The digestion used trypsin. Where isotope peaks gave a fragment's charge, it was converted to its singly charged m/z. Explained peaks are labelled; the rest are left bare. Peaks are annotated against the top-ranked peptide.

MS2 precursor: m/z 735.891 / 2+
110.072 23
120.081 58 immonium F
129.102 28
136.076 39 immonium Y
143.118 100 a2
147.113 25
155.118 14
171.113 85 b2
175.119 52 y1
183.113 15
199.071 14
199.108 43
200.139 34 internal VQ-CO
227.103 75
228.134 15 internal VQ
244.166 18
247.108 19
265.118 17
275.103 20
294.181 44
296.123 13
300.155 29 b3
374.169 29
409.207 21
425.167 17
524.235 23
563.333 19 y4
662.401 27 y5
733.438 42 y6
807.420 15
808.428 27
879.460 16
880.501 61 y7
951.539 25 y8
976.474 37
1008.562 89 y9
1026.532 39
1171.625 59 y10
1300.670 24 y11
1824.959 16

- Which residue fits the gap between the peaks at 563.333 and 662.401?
  With a residue mass of 99.068, valine (V) matches the gap of 99.068.

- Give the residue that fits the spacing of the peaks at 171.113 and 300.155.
  The gap comes to 129.042. The residue that fits is glutamate (E), residue mass 129.043.

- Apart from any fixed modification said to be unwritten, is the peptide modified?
  No, there is none to report.

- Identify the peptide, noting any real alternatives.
  * AVEYGAFAVQFLR	99%

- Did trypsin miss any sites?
  No missed sites.